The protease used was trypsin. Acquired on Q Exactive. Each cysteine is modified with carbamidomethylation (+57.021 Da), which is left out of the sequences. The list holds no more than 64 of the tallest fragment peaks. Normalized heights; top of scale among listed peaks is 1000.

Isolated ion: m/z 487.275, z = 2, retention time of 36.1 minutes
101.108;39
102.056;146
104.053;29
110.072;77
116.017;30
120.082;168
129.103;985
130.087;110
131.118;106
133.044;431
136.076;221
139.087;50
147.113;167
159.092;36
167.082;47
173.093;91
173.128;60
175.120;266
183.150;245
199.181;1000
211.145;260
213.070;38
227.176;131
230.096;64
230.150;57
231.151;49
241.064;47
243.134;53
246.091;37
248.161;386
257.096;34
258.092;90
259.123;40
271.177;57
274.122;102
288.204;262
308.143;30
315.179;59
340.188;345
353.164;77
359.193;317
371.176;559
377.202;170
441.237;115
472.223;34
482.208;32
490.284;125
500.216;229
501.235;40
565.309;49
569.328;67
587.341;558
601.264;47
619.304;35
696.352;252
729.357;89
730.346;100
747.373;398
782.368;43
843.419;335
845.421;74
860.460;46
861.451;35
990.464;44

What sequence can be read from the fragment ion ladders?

Neutral precursor mass: 972.535 Da, from m/z 487.275 at charge 2+.

y ions read from the C-terminal end; the starting point is water plus a proton (19.018):
y1 147.113: +128.095 = K
y2 248.161: +101.048 = T
y3 377.202: +129.041 = E
y4 490.284: +113.082 = L/I
y5 587.341: +97.057 = P
y6 747.373: +160.032 = C(+57.02)
y7 860.460: +113.087 = L/I
Delta (MH+ - last y): 113.08 = L/I

The match is the peptide IICPLETK. Its calculated mass is 972.531 Da. The ladders do not distinguish L from I.

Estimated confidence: very strong
Fragment annotation:
* 147.113 = y_1
* 248.161 = y_2
* 377.202 = y_3
* 490.284 = y_4
* 587.341 = y_5
* 747.373 = y_6
* 860.460 = y_7
* 227.176 = b_2
* 129.103 = y_1-H2O
* 130.087 = y_1-NH3
* 230.150 = y_2-H2O
* 359.193 = y_3-H2O
* 569.328 = y_5-H2O
* 729.357 = y_6-H2O
* 730.346 = y_6-NH3
* 199.181 = a_2
* 340.188 = int. PLE
* 371.176 = int. ICP
* 441.237 = int. PLET
* 500.216 = int. CPLE
* 101.108 = K immonium
* 102.056 = E immonium
* 133.044 = C(cam) immonium